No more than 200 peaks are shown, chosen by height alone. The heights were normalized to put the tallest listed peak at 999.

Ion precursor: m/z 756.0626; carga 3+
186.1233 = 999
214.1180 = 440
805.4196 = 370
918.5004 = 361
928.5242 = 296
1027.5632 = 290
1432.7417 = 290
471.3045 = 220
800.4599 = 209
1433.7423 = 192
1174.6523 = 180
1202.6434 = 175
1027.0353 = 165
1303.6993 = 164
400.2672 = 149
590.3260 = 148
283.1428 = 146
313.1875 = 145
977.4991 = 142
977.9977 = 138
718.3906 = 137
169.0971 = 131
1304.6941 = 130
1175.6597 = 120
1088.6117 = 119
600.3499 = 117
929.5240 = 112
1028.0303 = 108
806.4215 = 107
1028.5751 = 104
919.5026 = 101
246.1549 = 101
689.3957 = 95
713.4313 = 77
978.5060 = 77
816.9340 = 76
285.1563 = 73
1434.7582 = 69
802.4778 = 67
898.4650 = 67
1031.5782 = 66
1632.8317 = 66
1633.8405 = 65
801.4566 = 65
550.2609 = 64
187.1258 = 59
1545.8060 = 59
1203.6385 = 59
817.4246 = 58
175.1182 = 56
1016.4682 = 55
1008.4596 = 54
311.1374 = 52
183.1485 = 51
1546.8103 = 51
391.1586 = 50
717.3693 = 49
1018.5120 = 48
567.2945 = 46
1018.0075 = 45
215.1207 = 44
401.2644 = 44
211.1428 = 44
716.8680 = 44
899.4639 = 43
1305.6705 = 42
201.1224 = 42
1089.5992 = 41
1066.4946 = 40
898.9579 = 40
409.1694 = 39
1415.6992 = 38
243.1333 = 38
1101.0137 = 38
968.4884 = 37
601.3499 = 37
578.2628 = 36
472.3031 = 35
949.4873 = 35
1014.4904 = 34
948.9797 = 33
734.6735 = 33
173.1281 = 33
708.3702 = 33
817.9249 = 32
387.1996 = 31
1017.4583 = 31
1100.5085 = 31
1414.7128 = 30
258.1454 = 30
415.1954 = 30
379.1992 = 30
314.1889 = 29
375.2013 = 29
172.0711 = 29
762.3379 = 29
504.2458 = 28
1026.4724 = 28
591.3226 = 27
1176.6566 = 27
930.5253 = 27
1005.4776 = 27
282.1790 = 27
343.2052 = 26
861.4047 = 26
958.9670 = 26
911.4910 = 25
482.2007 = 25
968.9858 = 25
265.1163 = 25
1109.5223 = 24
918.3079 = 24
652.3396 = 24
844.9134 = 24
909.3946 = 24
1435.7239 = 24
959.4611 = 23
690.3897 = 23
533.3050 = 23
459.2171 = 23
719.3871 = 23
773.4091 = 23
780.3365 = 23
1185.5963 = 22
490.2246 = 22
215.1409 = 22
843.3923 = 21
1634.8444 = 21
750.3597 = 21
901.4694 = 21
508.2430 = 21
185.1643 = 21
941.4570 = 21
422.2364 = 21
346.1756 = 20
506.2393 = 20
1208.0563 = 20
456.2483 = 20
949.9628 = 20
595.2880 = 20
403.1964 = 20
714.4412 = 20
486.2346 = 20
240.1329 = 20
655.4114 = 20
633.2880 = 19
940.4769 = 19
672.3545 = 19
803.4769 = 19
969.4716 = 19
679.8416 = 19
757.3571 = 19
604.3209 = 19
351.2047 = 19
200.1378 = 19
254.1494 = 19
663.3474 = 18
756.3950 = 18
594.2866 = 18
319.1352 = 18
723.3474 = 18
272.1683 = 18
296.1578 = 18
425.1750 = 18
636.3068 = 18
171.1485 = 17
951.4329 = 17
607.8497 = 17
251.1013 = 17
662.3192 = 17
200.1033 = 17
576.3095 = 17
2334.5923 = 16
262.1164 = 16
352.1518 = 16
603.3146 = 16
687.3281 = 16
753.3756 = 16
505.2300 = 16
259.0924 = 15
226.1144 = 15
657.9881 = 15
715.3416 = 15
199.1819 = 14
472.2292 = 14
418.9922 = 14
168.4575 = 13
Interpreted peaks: y3 +PRK 400.27, y4 +A 471.30, y5 +E 600.35, y6 +L 713.43, y7 +S 800.46, y8 +Q 928.52, y10 +FV 1174.65, y11 +E 1303.70, y12 +E 1432.74, y12 2+ 716.87, y13 +I 1545.81, y13 2+ 773.41, y14 2+ +S 816.93, y15 2+ +Y 898.47, y16 2+ +T 948.98, y17 2+ +G 977.50, y18 2+ +V 1027.04, b2 +NV 214.12, b3 +V 313.19, y8-NH3 911.49, y8-NH3 2+ 456.25, y12-H2O 1414.71, y12-NH3 1415.70, y12-NH3 2+ 708.37, y16-NH3 2+ 940.48, y17-H2O 2+ 968.49, b3-NH3 296.16, a2 186.12, int(AP) 169.10, int(SI-CO) 173.13, int(SI) 201.12, int(IE-CO) 215.14, int(VGT-H2O) 240.13, int(IE) 243.13, int(YS) 251.10, int(VGT) 258.15, int(EE) 259.09, int(TY) 265.12, int(TYS) 352.15, int(FVQ) 375.20, int(GTYS) 409.17, int(EFVQ) 504.25, int(EEFV) 505.23, a2 M+1 187.13, b2 M+1 215.12, b3 M+1 314.19, y4 M+1 472.30, y5 M+1 601.35, y6 M+1 714.44, y12 2+ M+1 717.37, y7 M+1 801.46, y8 M+1 929.52, y8 M+2 930.53, y16 2+ M+1 949.49, y17-H2O 2+ M+1 968.99, y17 2+ M+1 978.00, y17 2+ M+2 978.51, y10 M+1 1175.66, y10 M+2 1176.66, y11 M+1 1304.69, y12 M+1 1433.74, y13 M+1 1546.81
Rank 1: NVVGTYSIEEFVQSLEAPRK [0.99]
Modifications: none | Chemical formula: C101H160N26O33 | Intensity explained: 51% | Backbone bonds with an ion: 15 of 19 | Source protein: 6-phosphogluconate dehydrogenase, decarboxylating (BATR1942_10240, A0ABN3ZBJ5) | Protein positions: 50-69 | Precursor neutral mass: 2265.166 Da | Residues the ladder does not order: N1-V2, F11-V12, P18-K20

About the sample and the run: The sample was sourced from Bacillus atrophaeus ATCC 9372. Recorded for this sample: strain: ATCC 9372; material: spores; extract: SDS-PAGE single band, trypsin digest. The digesting enzyme was trypsin. Analysis was carried out on Q Exactive HF.